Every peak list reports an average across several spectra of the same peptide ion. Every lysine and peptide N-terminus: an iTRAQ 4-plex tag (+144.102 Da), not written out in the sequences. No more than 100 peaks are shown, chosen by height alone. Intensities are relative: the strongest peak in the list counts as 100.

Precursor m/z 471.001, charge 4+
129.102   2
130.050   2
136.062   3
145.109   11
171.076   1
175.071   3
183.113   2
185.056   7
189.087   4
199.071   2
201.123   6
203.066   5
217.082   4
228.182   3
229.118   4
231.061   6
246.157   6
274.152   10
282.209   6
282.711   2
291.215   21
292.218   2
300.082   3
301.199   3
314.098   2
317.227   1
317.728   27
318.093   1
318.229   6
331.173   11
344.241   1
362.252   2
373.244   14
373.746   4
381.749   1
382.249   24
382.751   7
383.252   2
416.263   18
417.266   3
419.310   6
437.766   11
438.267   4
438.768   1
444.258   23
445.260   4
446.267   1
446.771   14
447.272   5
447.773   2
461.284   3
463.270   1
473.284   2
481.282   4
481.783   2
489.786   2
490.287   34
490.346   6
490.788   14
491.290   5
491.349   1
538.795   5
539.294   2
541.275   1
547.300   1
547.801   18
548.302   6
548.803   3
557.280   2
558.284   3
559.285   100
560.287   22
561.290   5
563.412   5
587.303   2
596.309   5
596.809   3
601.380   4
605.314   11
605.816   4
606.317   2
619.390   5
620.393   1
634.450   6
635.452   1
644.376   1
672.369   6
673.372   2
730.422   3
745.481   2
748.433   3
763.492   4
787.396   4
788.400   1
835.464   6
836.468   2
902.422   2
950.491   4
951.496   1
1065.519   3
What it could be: {"EGLDIDDSEEAKK": 0.99}
Intensity explained: 88%
Backbone bonds with an ion: 12 of 12
Explained peaks: 145.109 (cleaved tag), 175.071 (internal DS-CO), 185.056 (internal DS-H2O), 189.087 (internal SE-CO), 199.071 (internal SE-H2O), 201.123 (internal LD-CO), 203.066 (internal DS), 217.082 (internal SE), 229.118 (internal LD), 231.061 (internal DD), 246.157 (a1), 274.152 (b1), 282.209 (y2²⁺), 282.711 (y2²⁺ iso1), 291.215 (y1), 292.218 (y1 iso1), 300.082 (internal DDS-H2O), 317.728 (y3²⁺), 318.093 (internal DDS), 318.229 (y3²⁺ iso1), 331.173 (b2), 344.241 (internal AK), 373.244 (y4-H2O²⁺), 373.746 (y4-H2O²⁺ iso1), 382.249 (y4²⁺), 382.751 (y4²⁺ iso1), 383.252 (y4²⁺ iso2), 416.263 (a3), 417.266 (a3 iso1), 437.766 (y5-H2O²⁺), 438.267 (y5-H2O²⁺ iso1), 438.768 (y5-H2O²⁺ iso2), 444.258 (b3), 445.260 (b3 iso1), 446.267 (b3 iso2), 446.771 (y5²⁺), 447.272 (y5²⁺ iso1), 447.773 (y5²⁺ iso2), 473.284 (internal EAK), 481.282 (y6-H2O²⁺), 481.783 (y6-H2O²⁺ iso1), 490.287 (y6²⁺), 490.788 (y6²⁺ iso1), 491.290 (y6²⁺ iso2), 538.795 (y7-H2O²⁺), 539.294 (y7-H2O²⁺ iso1), 541.275 (b4-H2O), 547.801 (y7²⁺), 548.302 (y7²⁺ iso1), 548.803 (y7²⁺ iso2), 559.285 (b4), 560.287 (b4 iso1), 561.290 (b4 iso2), 563.412 (y2), 596.309 (y8-H2O²⁺), 596.809 (y8-H2O²⁺ iso1), 605.314 (y8²⁺), 605.816 (y8²⁺ iso1), 606.317 (y8²⁺ iso2), 634.450 (y3), 635.452 (y3 iso1), 644.376 (a5), 672.369 (b5), 673.372 (b5 iso1), 745.481 (y4-H2O), 763.492 (y4), 787.396 (b6), 788.400 (b6 iso1), 902.422 (b7)

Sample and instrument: Taxon: Plasmodium falciparum. Fragmentation method: HCD.